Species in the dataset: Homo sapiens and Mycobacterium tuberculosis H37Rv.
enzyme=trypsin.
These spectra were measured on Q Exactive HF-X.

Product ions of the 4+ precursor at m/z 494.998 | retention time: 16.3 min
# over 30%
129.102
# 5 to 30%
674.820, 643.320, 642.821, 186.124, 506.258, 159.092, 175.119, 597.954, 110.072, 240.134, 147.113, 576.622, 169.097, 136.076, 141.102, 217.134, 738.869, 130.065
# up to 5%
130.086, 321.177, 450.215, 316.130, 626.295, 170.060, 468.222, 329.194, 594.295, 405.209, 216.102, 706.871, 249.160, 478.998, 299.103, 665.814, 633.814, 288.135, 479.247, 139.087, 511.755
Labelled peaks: 175.12: y1 | 405.21: y3 | 506.26: y4 | 643.32: y5 | 626.30: y9²⁺ | 674.82: y10²⁺ | 450.22: y10³⁺ | 738.87: y11²⁺ | 597.95: y13³⁺ | 186.12: b2 | 594.30: y9-CH4SO²⁺ | 642.82: y10-CH4SO²⁺ | 665.81: y10-H2O²⁺ | 706.87: y11-CH4SO²⁺ | 169.10: b2-NH3 | 479.00: prec-CH4SO⁴⁺ | 110.07: Imm-H | 159.09: Imm-W | 479.25: prec-CH4SO⁴⁺+i
Candidates, best first:
1. GKWEKPFEM[Oxidation]K[Carbamidomethyl]HTTER (0.65)
2. GKWEKPFE[Carbamidomethyl]M[Oxidation]KHTTER (0.05)
The site of the modification is ambiguous.
Precursor neutral mass: 1975.963 Da